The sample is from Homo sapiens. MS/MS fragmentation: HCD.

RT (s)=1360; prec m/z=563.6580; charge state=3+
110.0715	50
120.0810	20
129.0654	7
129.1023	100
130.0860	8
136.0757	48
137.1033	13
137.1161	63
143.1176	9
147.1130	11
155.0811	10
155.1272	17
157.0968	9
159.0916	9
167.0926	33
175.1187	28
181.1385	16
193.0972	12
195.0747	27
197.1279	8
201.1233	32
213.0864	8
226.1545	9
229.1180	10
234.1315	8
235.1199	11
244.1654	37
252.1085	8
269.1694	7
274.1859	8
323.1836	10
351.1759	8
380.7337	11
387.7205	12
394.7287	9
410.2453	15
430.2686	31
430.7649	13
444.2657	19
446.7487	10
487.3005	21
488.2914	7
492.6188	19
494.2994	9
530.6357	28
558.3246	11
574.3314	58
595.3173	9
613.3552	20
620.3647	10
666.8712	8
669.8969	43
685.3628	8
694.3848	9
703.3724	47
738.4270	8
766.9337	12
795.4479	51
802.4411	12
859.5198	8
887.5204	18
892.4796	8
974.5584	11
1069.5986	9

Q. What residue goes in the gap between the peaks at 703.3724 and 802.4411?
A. Difference 99.0687, in line with valine (V) (residue mass 99.0684).

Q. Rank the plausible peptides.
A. VGGHLRPGIVQ(+0.98)SGGVVR
Reliability: secure

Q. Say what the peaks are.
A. [(175.1187, "y1"), (274.1859, "y2"), (487.3005, "y5"), (574.3314, "y6"), (703.3724, "y7"), (802.4411, "y8"), (1069.5986, "y11"), (613.3552, "y12++"), (669.8969, "y13++"), (738.4270, "y14++"), (492.6188, "y14+++"), (766.9337, "y15++"), (795.4479, "y16++"), (530.6357, "y16+++"), (157.0968, "b2"), (351.1759, "b4"), (620.3647, "b6"), (387.7205, "b8++"), (887.5204, "b9"), (444.2657, "b9++"), (558.3246, "b11++"), (685.3628, "y7-H2O"), (129.1023, "a2"), (323.1836, "a4"), (859.5198, "a9"), (155.0811, "PG internal"), (201.1233, "VQ(+0.98)-CO internal"), (229.1180, "VQ(+0.98) internal"), (252.1085, "GGH internal"), (110.0715, "H immonium")]